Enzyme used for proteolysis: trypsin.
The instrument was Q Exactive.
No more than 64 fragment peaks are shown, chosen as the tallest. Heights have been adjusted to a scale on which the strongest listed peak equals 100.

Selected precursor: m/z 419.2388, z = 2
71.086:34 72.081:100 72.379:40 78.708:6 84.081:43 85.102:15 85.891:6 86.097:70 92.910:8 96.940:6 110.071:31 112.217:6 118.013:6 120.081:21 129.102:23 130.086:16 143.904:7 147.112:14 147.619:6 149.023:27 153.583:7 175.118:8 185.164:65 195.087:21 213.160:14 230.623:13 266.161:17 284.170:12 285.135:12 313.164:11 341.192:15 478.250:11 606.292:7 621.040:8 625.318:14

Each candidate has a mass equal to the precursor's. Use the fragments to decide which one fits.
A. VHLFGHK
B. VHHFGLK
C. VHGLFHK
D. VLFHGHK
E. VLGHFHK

Best fit: D

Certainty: almost certain, 99%
Identified fragments:
* 72.081 = immonium V
* 84.081 = immonium K-NH3
* 86.097 = immonium L/I
* 110.071 = immonium H
* 120.081 = immonium F
* 129.102 = y1-H2O
* 130.086 = y1-NH3
* 147.112 = y1
* 185.164 = a2
* 195.087 = internal-HG
* 213.160 = b2
* 266.161 = y2-H2O
* 284.170 = y2
* 285.135 = internal-FH
* 313.164 = y5++
* 341.192 = y3
* 478.250 = y4
* 625.318 = y5